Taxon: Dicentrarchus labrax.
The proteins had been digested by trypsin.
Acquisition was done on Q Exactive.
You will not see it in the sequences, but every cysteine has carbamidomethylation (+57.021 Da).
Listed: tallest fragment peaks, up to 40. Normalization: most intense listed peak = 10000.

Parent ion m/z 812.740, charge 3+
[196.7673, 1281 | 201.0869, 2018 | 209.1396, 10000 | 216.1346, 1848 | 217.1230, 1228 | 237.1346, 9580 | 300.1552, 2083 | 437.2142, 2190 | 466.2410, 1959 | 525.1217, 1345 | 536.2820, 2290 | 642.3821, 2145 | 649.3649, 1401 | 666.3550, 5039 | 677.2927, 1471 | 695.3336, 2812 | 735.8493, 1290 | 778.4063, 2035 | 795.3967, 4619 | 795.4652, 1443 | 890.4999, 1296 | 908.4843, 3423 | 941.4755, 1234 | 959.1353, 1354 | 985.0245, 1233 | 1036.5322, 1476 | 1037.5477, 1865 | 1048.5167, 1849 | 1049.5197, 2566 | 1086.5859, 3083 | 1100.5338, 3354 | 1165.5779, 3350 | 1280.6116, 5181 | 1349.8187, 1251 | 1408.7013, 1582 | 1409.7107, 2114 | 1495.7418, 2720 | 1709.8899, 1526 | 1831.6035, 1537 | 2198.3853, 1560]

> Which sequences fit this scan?
#1 HVAEVLEYSKDEQLESLYQR [0.99]

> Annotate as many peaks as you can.
201.0869 internal-AE | 209.1396 a2 | 216.1346 internal-SK | 237.1346 b2 | 300.1552 internal-VAE | 437.2142 b4 | 466.2410 y3 | 536.2820 b5 | 649.3649 b6 | 666.3550 y5 | 778.4063 b7 | 795.3967 y6 | 908.4843 y7 | 941.4755 b8 | 1036.5322 y8 | 1100.5338 y18++ | 1165.5779 y9 | 1280.6116 y10 | 1408.7013 y11 | 1409.7107 y11 isotope | 1495.7418 y12

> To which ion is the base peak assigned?
m/z 209.1396 is assigned as a2, that is, the first 2 residues (HV), charge 1+, minus CO.

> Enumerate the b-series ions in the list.
b2, b4, b5, b6, b7 and b8.

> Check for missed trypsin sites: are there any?
1, on the C-terminal side of K10.